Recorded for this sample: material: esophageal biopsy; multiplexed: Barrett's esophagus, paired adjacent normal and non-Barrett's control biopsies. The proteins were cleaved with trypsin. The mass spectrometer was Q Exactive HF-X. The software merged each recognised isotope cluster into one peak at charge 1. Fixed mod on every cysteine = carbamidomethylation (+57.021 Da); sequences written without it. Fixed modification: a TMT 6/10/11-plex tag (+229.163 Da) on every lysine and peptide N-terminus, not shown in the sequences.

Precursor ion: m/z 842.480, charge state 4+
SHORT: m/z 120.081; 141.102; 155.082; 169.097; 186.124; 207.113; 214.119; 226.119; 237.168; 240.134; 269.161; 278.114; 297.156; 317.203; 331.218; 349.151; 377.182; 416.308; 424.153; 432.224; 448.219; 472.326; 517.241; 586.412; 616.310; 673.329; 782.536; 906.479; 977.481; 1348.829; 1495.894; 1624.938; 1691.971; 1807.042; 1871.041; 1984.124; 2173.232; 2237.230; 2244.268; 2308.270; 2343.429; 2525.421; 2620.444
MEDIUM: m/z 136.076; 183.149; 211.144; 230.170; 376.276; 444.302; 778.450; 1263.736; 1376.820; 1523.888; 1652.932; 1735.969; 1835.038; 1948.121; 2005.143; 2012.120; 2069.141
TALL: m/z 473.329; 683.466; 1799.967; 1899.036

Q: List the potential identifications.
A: TIPYSDKLFEM[+15.9949]VLGPAAYNVPLPK (confidence 99%)

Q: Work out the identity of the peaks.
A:
y2+ 473.33
y4+ 683.47
b11+ 1799.97
b12+ 1899.04
b14+ 2069.14
b13+ 2012.12
b10+ 1652.93
b8+ 1376.82
b14-CH4SO+ 2005.14
b12-CH4SO+ 1835.04
b2+ 444.30
b11-CH4SO+ 1735.97
b9+ 1523.89
IP-CO internal 183.15
b13-CH4SO+ 1948.12
intact tag 230.17
immonium Y 136.08
b7+ 1263.74
y1+ 376.28
IP internal 211.14
b1+ 331.22
a12+ 1871.04
PA internal 169.10
PAA internal 240.13
y2++ 237.17
GPA internal 226.12
y3+ 586.41
b16+ 2237.23
YN internal 278.11
b17+ 2308.27
b16-CH4SO+ 2173.23
GP internal 155.08
immonium F 120.08
b6+ 906.48
a13+ 1984.12
GPAA internal 297.16
b17-CH4SO+ 2244.27
PA-CO internal 141.10
a2+ 416.31
NV-CO internal 186.12
AYN internal 349.15
a9+ 1495.89
FEM[+15.9949] internal 424.15
y5+ 782.54
NV internal 214.12
a8+ 1348.83
YNV internal 377.18
PAAYN internal 517.24
b20-CH4SO+ 2620.44
AYNV internal 448.22
a10+ 1624.94
PAAYNV internal 616.31

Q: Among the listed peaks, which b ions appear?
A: b1, b2, b6, b7, b8, b9, b10, b11, b12, b13, b14, b16 and b17.

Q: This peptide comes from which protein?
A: MICOS complex subunit MIC60 (IMMT, Q16891), residues 78 to 101.

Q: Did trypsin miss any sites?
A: Yes: after K7 (1 in all).